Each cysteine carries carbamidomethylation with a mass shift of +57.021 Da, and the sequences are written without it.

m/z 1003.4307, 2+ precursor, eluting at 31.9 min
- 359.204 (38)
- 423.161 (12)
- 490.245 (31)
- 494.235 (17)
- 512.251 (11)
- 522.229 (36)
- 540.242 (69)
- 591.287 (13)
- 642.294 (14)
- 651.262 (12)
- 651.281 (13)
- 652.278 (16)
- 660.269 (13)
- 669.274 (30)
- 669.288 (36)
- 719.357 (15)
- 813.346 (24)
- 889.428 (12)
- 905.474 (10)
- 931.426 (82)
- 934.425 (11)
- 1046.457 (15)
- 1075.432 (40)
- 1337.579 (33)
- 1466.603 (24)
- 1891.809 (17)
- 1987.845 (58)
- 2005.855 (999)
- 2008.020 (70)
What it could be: {"GGGGPDVEGSFDPDQTMSPR": "almost certain"}
Elemental formula: C82H124N24O33S
Mass error: -0.7 ppm
Explained intensity: 85%
Bonds covered: 10 of 19
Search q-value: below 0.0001
Protein match: 3-oxoacyl-[acyl-carrier-protein] synthase 2 (CCNA_01750, A0A0H3CA77)
Stretches of unproven order: G3-V7, G9-S10, P13-D14, S18-R20
Interpreted peaks:
* 359.204 = y3
* 490.245 = y4
* 591.287 = y5
* 719.357 = y6
* 931.426 = y8
* 1046.457 = y9
* 1337.579 = y12
* 1466.603 = y13
* 1891.809 = y18
* 540.242 = b7
* 669.288 = b8
* 813.346 = b10
* 1075.432 = b12
* 423.161 = b6-H2O
* 522.229 = b7-H2O
* 651.281 = b8-H2O
* 2005.855 = prec
* 660.269 = internal-PDQTMS

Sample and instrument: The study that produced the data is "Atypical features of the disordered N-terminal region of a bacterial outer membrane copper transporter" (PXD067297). Biological source: Caulobacter vibrioides NA1000. Recorded for this sample: strain: NA1000; medium: PYE. Digestion protease: trypsin. The instrument in this experiment was timsTOF Pro.